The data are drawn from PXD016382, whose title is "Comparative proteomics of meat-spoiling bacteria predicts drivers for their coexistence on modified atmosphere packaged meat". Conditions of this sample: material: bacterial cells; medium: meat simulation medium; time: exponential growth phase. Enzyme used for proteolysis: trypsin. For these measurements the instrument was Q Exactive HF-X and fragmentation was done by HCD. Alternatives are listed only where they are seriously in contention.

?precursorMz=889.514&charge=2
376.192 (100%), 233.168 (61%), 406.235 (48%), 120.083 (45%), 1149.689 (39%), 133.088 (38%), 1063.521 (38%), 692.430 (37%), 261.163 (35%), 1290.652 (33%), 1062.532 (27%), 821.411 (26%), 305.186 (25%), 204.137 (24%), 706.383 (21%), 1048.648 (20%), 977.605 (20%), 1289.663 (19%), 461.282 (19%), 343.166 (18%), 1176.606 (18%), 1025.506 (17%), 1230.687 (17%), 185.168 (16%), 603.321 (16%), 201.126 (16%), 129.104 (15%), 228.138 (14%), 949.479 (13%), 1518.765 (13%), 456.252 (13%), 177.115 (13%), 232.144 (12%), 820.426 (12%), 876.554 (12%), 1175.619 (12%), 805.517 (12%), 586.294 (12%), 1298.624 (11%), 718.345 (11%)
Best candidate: AVNTGSVTATALPIHIGR
Conf.: highly likely
Modified residues: none
Chemical formula: C77H132N24O24
Calculated mass: 1776.9846 Da
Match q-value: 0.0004
Peak annotations:
232.144  y2
692.430  y6
805.517  y7
876.554  y8
977.605  y9
1048.648  y10
1149.689  y11
Likely also present: FIDINLNQNSNVTTGK [z=2] - y2 204.137, b2 261.163, y3 305.186, b3 376.192, y4 406.235, b5 603.321, y7 706.383, y8 820.426, y10 1062.532, y11 1175.619, y12 1289.663